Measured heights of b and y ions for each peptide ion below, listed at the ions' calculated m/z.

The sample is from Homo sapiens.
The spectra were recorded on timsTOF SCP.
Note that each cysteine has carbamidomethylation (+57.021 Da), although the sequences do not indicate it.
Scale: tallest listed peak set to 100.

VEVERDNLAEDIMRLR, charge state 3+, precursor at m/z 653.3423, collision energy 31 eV
m/z 229.118 intensité 52 "b2"
m/z 288.203 intensité 81 "y2"
m/z 344.718 intensité 76 "y5++"
m/z 402.231 intensité 100 "y6++"
m/z 478.246 intensité 99 "b8++"
m/z 575.345 intensité 51 "y4"
m/z 578.286 intensité 71 "b10++"
m/z 615.835 intensité 92 "y10++"
m/z 673.348 intensité 45 "y11++"
m/z 728.357 intensité 33 "b6"
m/z 751.399 intensité 56 "y12++"
m/z 803.456 intensité 36 "y6"
m/z 835.912 intensité 61 "b14++"
m/z 842.400 intensité 80 "b7"
m/z 892.454 intensité 10 "b15++"

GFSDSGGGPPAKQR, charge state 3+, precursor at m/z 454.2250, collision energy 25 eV
m/z 300.185 intensité 59 "y5++"
m/z 303.178 intensité 30 "y2"
m/z 348.711 intensité 55 "y6++"
m/z 377.222 intensité 55 "y7++"
m/z 405.733 intensité 40 "y8++"
m/z 431.272 intensité 35 "y3"
m/z 434.243 intensité 57 "y9++"
m/z 477.759 intensité 61 "y10++"
m/z 502.310 intensité 69 "y4"
m/z 535.273 intensité 63 "y11++"
m/z 578.789 intensité 50 "y12++"
m/z 599.362 intensité 100 "y5"
m/z 696.415 intensité 33 "y6"
m/z 753.437 intensité 33 "y7"
m/z 810.458 intensité 43 "y8"
m/z 867.480 intensité 22 "y9"
m/z 954.512 intensité 26 "y10"

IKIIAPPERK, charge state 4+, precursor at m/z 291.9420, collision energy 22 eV
m/z 265.158 intensité 83 "y4++"
m/z 303.214 intensité 31 "y2"
m/z 313.685 intensité 86 "y5++"
m/z 355.270 intensité 87 "b3"
m/z 432.257 intensité 45 "y3"
m/z 529.309 intensité 100 "y4"
m/z 539.392 intensité 56 "b5"
m/z 626.362 intensité 47 "y5"

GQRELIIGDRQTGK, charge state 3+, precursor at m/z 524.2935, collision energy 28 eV
m/z 292.661 intensité 30 "b5++"
m/z 342.188 intensité 24 "b3"
m/z 349.203 intensité 23 "b6++"
m/z 381.199 intensité 31 "y7++"
m/z 405.745 intensité 17 "b7++"
m/z 437.741 intensité 34 "y8++"
m/z 471.231 intensité 100 "b4"
m/z 491.769 intensité 22 "b9++"
m/z 494.283 intensité 6 "y9++"
m/z 550.825 intensité 42 "y10++"
m/z 569.820 intensité 9 "b10++"
m/z 584.315 intensité 72 "b5"
m/z 589.342 intensité 22 "y5"
m/z 633.849 intensité 31 "b11++"
m/z 684.373 intensité 28 "b12++"
m/z 693.397 intensité 10 "y12++"
m/z 697.399 intensité 39 "b6"
m/z 704.369 intensité 7 "y6"
m/z 712.884 intensité 21 "b13++"
m/z 761.390 intensité 28 "y7"
m/z 810.483 intensité 15 "b7"
m/z 874.474 intensité 11 "y8"
m/z 982.532 intensité 11 "b9"
m/z 987.558 intensité 7 "y9"

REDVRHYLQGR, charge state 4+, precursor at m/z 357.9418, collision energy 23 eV
m/z 328.677 intensité 96 "b5++"
m/z 360.199 intensité 95 "y3"
m/z 401.178 intensité 100 "b3"
m/z 473.283 intensité 32 "y4"
m/z 500.246 intensité 57 "b4"
m/z 656.347 intensité 52 "b5"